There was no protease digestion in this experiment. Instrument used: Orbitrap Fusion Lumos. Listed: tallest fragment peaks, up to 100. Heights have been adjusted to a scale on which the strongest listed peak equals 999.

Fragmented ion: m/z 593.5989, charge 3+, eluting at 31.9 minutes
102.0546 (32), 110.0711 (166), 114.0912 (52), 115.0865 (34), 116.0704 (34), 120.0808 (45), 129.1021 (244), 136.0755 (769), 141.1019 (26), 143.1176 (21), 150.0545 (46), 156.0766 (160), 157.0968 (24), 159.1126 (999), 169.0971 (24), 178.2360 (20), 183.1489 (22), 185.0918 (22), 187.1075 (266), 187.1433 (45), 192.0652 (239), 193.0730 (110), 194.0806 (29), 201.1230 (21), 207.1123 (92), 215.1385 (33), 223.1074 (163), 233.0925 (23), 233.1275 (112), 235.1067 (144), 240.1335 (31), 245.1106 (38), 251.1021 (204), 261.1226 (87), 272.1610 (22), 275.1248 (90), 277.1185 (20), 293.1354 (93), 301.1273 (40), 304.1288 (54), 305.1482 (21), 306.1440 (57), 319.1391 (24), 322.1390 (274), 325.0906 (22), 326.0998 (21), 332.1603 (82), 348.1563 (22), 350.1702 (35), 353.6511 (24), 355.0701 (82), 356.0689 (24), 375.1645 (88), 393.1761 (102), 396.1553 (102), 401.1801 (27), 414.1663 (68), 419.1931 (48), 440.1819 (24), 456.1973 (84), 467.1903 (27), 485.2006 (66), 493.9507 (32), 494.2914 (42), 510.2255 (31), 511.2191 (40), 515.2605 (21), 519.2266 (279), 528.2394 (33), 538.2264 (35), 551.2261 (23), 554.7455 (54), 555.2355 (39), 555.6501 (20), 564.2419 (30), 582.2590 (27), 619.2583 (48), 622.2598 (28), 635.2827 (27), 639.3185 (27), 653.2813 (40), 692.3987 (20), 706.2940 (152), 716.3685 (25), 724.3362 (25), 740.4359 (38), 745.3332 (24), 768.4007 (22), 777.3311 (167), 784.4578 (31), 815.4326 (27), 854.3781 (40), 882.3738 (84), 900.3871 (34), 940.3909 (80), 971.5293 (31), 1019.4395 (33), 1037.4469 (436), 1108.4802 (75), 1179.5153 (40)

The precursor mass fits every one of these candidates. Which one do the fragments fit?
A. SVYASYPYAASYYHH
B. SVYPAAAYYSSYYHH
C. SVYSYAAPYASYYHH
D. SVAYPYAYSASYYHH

C. b and y ion matches: 11 for A, 8 for B, 15 for C and 8 for D.

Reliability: 99%
Fragment matches: 110.0711 imm(H), 136.0755 imm(Y), 156.0766 y1, 159.1126 a2, 169.0971 b2-18, 187.1075 b2, 207.1123 internal-YA-28, 223.1074 internal-YS-28, 233.0925 internal-YS-18, 233.1275 internal-PY-28, 235.1067 internal-YA, 240.1335 internal-AAP, 251.1021 internal-YS, 261.1226 internal-PY, 275.1248 y2-18, 293.1354 y2, 301.1273 internal-YH, 304.1288 internal-SYA-18, 306.1440 internal-YAA, 322.1390 internal-SYA, 332.1603 b3-18, 350.1702 b3, 353.6511 y5^2+, 393.1761 internal-SYAA, 396.1553 internal-YSY-18, 414.1663 internal-YSY, 419.1931 b4-18, 456.1973 y3, 485.2006 internal-YSYA, 510.2255 y8-18^2+, 519.2266 y8^2+, 551.2261 internal-SYYH, 554.7455 y9^2+, 582.2590 b5-18, 619.2583 y4, 706.2940 y5, 724.3362 b7-18, 777.3311 y6, 940.3909 y7, 1019.4395 y8-18, 1037.4469 y8, 1108.4802 y9, 1179.5153 y10